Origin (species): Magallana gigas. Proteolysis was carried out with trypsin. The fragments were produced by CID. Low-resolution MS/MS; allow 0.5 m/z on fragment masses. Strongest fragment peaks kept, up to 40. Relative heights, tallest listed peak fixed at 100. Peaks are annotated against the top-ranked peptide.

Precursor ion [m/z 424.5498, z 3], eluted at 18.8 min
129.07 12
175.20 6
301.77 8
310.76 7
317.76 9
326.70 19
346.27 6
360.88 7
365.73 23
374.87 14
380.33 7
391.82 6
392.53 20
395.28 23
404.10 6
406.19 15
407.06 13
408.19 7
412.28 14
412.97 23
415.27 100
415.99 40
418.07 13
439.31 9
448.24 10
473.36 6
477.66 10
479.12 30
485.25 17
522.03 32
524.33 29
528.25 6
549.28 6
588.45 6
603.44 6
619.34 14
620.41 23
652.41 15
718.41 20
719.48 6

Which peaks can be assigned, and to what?
175.20: y1, 301.77: b6-H2O++, 310.76: b6++, 317.76: y5-H2O++, 326.70: y5++, 365.73: b7-H2O++, 374.87: b7++, 395.28: y3, 412.97: y7++, 439.31: b8++, 448.24: b4, 522.03: y9++, 524.33: y4, 603.44: b6-NH3, 620.41: b6, 652.41: y5

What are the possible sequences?
TKAFTAQEGYR (99%)

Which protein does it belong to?
Collagen alpha-3(VI) chain (CGI_10025212, K1QT65), residues 355 to 365; the same sequence is also encoded elsewhere (other genes: 1).

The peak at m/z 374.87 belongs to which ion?
m/z 374.87 is labelled b7++, which refers to the first 7 residues (TKAFTAQ), charge 2+.

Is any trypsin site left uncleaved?
1 in total, after K2.

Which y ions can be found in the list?
y1, y3, y4, y5, y7 and y9.